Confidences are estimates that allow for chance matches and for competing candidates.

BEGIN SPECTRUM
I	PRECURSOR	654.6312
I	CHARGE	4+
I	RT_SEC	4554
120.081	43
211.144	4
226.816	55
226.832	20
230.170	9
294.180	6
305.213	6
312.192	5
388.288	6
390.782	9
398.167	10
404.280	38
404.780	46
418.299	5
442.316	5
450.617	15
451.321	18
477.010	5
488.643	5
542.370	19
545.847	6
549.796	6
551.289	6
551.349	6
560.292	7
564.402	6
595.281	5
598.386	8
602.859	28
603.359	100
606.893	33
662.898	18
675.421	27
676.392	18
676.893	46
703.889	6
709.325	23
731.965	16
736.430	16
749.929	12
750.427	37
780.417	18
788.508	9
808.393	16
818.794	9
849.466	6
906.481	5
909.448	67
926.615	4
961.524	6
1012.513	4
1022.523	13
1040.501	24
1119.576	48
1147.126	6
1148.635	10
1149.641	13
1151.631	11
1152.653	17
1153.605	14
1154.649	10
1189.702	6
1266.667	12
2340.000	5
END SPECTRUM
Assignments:
451.321 → y1
442.316 → y2++
542.370 → y4++
606.893 → y5++
675.421 → y6++
450.617 → y6+++
731.965 → y7++
788.508 → y8++
404.280 → b1
551.349 → b2
780.417 → b4
1040.501 → b6
1266.667 → b8
598.386 → y5-NH3++
1012.513 → a6
120.081 → imm. F
305.213 → cleaved tag
First choice: (tmtpro)-VFNDEMLLHESLK(tmtpro)K(tmtpro)
Confidence in the match: very high
Lower-ranked matches: none in contention
Calculated mass: 2614.4974 Da
Explained intensity: 28%
Protein: Putative methylmalonyl-CoA decarboxylase, gamma-subunit (Bd3862, Q6MGR2)
Position in protein: 84-97
Species: Bdellovibrio bacteriovorus
Residues whose order the peaks leave open: N3-D4, E5-M6, S11-L12
Looks chimeric with: (tmtpro)-AK(tmtpro)PGQDFFPLTVNYQER (4+), giving y4 595.281, y5 709.325, y6 808.393, y8 1022.523, y9 1119.576

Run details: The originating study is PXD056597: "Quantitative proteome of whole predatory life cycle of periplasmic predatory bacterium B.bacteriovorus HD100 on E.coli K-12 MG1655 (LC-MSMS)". This sample is of Bdellovibrio bacteriovorus HD100 origin. Recorded for this sample: strain: HD100 and K-12 MG1655; material: cell pellet; genotype: wild type; medium: Ca/HEPES buffer. The proteins underwent trypsin digestion. Measurements were performed with Orbitrap Fusion Lumos as the instrument.